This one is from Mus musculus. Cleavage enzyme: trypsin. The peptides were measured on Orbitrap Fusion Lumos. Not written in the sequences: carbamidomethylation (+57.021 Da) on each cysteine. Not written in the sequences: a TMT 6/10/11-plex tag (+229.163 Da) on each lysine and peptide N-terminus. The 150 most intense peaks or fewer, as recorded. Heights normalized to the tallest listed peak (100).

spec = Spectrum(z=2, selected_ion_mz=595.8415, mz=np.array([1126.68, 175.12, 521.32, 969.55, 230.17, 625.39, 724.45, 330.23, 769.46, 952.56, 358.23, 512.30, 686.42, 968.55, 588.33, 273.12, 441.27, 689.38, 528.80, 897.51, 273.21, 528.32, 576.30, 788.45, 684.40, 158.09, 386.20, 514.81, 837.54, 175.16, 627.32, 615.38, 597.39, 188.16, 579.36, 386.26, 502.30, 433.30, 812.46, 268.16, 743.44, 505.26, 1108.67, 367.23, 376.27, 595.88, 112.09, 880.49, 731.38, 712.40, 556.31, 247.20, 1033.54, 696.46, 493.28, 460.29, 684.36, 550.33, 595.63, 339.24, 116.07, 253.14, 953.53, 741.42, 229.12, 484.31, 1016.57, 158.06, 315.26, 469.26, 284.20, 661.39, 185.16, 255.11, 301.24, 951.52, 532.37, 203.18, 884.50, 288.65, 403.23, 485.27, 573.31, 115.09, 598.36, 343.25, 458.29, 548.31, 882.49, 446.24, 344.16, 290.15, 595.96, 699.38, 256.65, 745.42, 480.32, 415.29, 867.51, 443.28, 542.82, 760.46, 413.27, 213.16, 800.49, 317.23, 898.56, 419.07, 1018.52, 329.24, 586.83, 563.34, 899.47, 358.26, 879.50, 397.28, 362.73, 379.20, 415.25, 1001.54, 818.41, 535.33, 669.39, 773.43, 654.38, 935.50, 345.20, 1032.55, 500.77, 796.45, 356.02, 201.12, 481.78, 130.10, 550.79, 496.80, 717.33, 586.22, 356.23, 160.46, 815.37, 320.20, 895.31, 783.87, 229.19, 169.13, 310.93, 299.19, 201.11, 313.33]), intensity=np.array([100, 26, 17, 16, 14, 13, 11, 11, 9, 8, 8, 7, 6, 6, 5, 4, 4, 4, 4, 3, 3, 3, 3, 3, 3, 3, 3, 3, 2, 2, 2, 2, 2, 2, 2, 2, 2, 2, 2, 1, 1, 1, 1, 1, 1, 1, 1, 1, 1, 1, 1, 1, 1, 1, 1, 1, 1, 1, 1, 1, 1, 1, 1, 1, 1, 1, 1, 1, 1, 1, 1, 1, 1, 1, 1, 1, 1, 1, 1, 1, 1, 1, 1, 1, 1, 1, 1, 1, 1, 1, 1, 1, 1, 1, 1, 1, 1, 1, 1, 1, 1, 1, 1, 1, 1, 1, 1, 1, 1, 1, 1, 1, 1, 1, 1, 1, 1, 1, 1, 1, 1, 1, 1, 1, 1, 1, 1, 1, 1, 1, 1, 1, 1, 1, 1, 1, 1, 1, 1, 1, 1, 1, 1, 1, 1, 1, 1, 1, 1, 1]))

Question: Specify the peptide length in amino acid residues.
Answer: The peptide has 8 residues.

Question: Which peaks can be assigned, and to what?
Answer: 175.12 y1 +R | 290.15 y2 +D | 403.23 y3 +L | 502.30 y4 +V | 615.38 y5 +L | 686.42 y6 +A | 358.23 b1 +Q | 505.26 b2 +M[Oxidation] | 576.30 b3 +A | 689.38 b4 +L | 788.45 b5 +V | 1016.57 b7 +LD | 158.09 y1-NH3 | 273.12 y2-NH3 | 386.20 y3-NH3 | 485.27 y4-NH3 | 598.36 y5-NH3 | 299.19 y5-H2O(2+) | 669.39 y6-NH3 | 769.46 y7-CH4SO | 441.27 b2-CH4SO | 512.30 b3-CH4SO | 625.39 b4-CH4SO | 724.45 b5-CH4SO | 837.54 b6-CH4SO | 952.56 b7-CH4SO | 330.23 a1 | 548.31 a3 | 661.39 a4 | 760.46 a5 | 586.83 precursor-H2O(2+) | 284.20 int. ALV | 397.28 int. ALVL | 112.09 imm(R-NH3) | 230.17 intact tag

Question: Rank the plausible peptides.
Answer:
- QM[Oxidation]ALVLDR (99%)